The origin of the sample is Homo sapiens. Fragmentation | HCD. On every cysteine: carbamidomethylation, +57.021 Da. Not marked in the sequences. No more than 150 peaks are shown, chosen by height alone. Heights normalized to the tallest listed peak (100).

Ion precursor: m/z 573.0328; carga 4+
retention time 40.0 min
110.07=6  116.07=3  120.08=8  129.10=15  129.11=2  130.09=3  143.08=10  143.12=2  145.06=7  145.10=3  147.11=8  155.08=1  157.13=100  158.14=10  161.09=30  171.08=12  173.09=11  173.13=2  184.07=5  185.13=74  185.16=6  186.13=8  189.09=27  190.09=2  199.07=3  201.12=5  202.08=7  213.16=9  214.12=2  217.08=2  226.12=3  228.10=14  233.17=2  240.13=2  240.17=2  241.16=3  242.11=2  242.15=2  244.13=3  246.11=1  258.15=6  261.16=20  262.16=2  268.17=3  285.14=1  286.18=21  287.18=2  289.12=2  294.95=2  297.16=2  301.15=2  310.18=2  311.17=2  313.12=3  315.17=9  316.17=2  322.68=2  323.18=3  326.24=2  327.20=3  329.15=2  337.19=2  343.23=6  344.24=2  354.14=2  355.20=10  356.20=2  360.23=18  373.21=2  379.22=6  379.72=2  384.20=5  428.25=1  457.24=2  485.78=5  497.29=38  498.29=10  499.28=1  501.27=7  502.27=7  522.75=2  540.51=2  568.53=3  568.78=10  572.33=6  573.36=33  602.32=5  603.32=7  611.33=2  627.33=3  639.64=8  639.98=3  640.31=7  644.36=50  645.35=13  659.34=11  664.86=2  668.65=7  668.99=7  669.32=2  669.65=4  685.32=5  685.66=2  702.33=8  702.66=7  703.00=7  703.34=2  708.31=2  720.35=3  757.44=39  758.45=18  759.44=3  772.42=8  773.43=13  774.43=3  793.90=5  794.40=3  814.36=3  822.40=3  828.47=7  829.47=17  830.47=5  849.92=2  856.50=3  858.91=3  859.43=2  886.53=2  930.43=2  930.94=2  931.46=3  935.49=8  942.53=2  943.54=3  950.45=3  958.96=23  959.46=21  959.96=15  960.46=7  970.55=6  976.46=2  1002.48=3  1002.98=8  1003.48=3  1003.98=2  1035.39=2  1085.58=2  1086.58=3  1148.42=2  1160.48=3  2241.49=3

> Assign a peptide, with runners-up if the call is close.
LATSGGSEEEDKDGGVLFHVNK
Conf.: 0.99
Runners-up: -

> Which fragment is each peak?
[(110.07, "immonium H"), (120.08, "immonium F"), (129.10, "y1-H2O"), (130.09, "y1-NH3"), (145.06, "internal-SG"), (145.10, "internal-AT-CO"), (147.11, "y1"), (155.08, "internal-AT-H2O"), (157.13, "a2"), (158.14, "a2+i"), (161.09, "internal-TS-CO"), (171.08, "internal-TS-H2O"), (173.09, "internal-AT"), (184.07, "internal-SGG-H2O"), (185.13, "b2"), (185.16, "internal-VL-CO"), (186.13, "b2+i"), (189.09, "internal-TS"), (190.09, "internal-TS+i"), (199.07, "internal-SE-H2O"), (202.08, "internal-SGG"), (213.16, "internal-VL"), (214.12, "internal-VN"), (217.08, "internal-SE"), (228.10, "internal-TSG-H2O"), (244.13, "y2-NH3"), (246.11, "internal-TSG"), (261.16, "y2"), (262.16, "y2+i"), (268.17, "b3-H2O"), (285.14, "internal-FH"), (286.18, "b3"), (289.12, "internal-SGGS"), (301.15, "internal-KDG"), (322.68, "y5²⁺"), (327.20, "internal-GGVL"), (329.15, "internal-DGGV"), (355.20, "b4-H2O"), (356.20, "b4-H2O+i"), (360.23, "y3"), (373.21, "b4"), (379.22, "y6²⁺"), (379.72, "y6²⁺+i"), (384.20, "internal-FHV"), (485.78, "y9²⁺"), (497.29, "y4"), (498.29, "y4+i"), (568.53, "precursor-H2O⁴⁺"), (568.78, "precursor-NH3⁴⁺"), (627.33, "y5-NH3"), (639.64, "y18³⁺"), (639.98, "y18³⁺+i"), (644.36, "y5"), (645.35, "y5+i"), (664.86, "y12²⁺"), (668.65, "y19³⁺"), (668.99, "y19³⁺+i"), (669.32, "y19³⁺+2i"), (685.32, "b8-H2O"), (702.33, "y20³⁺"), (702.66, "y20³⁺+i"), (703.00, "y20³⁺+2i"), (703.34, "y20³⁺+3i"), (708.31, "b15-H2O²⁺"), (757.44, "y6"), (758.45, "y6+i"), (759.44, "y6+2i"), (793.90, "y14²⁺"), (794.40, "y14²⁺+i"), (814.36, "b9-H2O"), (856.50, "y7"), (950.45, "y18-NH3²⁺"), (958.96, "y18²⁺"), (959.46, "y18²⁺+i"), (959.96, "y18²⁺+2i"), (960.46, "y18²⁺+3i"), (970.55, "y9"), (1002.48, "y19²⁺"), (1085.58, "y10")]

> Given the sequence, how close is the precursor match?
Theoretical m/z = 573.0303, thus error = +4.4 ppm.

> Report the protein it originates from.
Tubulinyl-Tyr carboxypeptidase 2 (VASH2, Q86V25), residues 32 to 53.